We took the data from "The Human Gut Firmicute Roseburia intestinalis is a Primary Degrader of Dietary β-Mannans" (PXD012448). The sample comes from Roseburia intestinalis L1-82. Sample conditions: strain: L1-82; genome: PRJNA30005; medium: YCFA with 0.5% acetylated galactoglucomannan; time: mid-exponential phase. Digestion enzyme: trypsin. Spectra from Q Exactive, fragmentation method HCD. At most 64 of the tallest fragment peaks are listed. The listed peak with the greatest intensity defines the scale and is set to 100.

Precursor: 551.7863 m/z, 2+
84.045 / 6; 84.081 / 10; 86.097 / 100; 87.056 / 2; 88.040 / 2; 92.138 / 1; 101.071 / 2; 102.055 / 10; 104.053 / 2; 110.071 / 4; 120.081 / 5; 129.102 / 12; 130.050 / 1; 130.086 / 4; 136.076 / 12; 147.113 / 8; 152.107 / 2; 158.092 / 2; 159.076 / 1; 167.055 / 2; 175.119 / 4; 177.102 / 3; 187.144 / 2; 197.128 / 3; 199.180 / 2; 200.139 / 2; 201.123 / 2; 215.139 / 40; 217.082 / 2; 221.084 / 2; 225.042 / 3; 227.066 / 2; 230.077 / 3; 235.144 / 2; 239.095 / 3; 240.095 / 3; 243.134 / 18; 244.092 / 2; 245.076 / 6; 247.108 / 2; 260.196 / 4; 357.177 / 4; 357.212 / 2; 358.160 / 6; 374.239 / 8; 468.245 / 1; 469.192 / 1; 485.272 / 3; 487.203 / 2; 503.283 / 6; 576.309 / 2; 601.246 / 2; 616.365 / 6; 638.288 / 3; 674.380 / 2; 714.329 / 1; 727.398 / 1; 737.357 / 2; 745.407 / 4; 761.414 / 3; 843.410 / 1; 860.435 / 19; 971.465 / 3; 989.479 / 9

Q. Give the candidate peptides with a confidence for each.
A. LEDELENLK
Reliability: secure, 99%

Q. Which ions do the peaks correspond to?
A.
* 147.11 = y1
* 260.20 = y2
* 374.24 = y3
* 503.28 = y4
* 616.37 = y5
* 745.41 = y6
* 860.44 = y7
* 989.48 = y8
* 243.13 = b2
* 358.16 = b3
* 487.20 = b4
* 129.10 = y1-H2O
* 130.09 = y1-NH3
* 357.21 = y3-NH3
* 485.27 = y4-H2O
* 727.40 = y6-H2O
* 843.41 = y7-NH3
* 971.47 = y8-H2O
* 469.19 = b4-H2O
* 215.14 = a2
* 217.08 = internal ED-CO
* 227.07 = internal ED-H2O
* 244.09 = internal EN
* 245.08 = internal ED
* 357.18 = internal LEN
* 84.05 = immonium E-H2O
* 84.08 = immonium K-NH3
* 86.10 = immonium L/I
* 87.06 = immonium N
* 88.04 = immonium D
* 102.06 = immonium E

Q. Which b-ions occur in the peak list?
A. b2, b3 and b4.